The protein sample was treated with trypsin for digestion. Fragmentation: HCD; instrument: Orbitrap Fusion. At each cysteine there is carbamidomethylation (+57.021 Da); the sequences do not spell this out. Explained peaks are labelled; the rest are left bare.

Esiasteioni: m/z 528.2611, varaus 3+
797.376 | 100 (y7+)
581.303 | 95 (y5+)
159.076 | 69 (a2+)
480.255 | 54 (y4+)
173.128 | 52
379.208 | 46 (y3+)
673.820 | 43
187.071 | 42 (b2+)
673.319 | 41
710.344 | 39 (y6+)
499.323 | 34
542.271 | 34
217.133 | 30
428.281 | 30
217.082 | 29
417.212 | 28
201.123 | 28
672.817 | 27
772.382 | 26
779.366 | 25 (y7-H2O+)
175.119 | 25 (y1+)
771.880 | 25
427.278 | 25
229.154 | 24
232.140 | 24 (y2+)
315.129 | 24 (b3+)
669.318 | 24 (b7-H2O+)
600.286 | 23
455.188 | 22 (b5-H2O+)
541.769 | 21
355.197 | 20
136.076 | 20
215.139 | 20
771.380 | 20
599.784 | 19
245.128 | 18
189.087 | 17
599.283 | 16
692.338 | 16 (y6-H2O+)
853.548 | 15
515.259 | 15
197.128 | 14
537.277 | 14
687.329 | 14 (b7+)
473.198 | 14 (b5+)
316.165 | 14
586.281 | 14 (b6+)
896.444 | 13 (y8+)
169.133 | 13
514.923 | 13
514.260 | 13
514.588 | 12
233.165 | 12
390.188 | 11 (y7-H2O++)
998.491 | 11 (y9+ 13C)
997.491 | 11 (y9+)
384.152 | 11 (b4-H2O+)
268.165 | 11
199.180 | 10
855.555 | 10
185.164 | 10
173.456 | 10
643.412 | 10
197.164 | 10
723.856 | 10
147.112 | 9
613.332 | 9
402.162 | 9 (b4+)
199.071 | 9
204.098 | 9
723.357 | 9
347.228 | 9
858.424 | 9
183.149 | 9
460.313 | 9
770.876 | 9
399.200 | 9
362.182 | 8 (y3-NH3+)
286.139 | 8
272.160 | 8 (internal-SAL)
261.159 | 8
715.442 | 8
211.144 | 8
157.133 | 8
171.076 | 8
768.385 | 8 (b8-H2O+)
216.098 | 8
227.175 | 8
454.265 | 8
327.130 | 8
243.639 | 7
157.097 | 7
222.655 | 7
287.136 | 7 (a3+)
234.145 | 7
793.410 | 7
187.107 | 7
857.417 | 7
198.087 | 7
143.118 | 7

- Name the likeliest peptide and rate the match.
  DAQSALTVSETTFGR
Match confidence: confident

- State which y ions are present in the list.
  y1, y2, y3, y4, y5, y6, y7, y8 and y9.